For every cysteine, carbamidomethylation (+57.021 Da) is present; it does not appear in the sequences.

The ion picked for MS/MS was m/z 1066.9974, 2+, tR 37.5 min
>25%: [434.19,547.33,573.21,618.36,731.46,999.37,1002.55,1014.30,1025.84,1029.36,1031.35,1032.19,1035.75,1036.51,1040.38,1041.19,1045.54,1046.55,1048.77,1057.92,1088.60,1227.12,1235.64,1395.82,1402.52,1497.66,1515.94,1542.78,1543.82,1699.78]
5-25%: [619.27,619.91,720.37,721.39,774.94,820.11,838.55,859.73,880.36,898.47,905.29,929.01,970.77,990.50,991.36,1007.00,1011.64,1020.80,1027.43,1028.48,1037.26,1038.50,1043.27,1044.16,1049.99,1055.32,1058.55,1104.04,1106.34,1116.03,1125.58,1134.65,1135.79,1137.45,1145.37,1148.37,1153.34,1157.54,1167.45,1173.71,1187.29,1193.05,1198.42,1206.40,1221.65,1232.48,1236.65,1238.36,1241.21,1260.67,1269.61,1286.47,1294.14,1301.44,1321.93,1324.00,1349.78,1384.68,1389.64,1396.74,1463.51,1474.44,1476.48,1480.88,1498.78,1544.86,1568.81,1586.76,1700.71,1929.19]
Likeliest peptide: EFTNVFCFNDQIALGAMR [very high, 99%]
Chemical formula: C94H141N25O28S2 | Monoisotopic mass: 2131.9819 Da | Precursor mass error: -0.8 ppm | Share of listed intensity explained: 44% | Bond coverage: 10 of 17 | Order not shown by the fragments: T3-V5, N9-Q11, G15-R18
Fragment matches:
- y4, 434.19
- y5, 547.33
- b5-18, 573.21
- y6, 618.36
- y6 M+1, 619.27
- b6-18, 720.37
- b6-17, 721.39
- y7, 731.46
- b7-18, 880.36
- b7, 898.47
- y16(2+), 929.01
- y17(2+), 1002.55
- b8-18, 1027.43
- b8-17, 1028.48
- b8, 1045.54
- b8 M+1, 1046.55
- p-18(2+), 1057.92
- y10, 1088.60
- y11, 1235.64
- y11 M+1, 1236.65
- b11-18, 1384.68
- y12, 1395.82
- y12 M+1, 1396.74
- b11, 1402.52
- b12-18, 1497.66
- b12-18 M+1, 1498.78
- y13, 1542.78
- y13 M+1, 1543.82
- b13-18, 1568.81
- b13, 1586.76
- b14, 1699.78
- b14 M+1, 1700.71

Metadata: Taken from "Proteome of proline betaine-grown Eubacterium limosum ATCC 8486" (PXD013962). The sample comes from Eubacterium limosum. Enzyme: trypsin. Spectra from Orbitrap Fusion. Fragment tolerance: 0.5 m/z.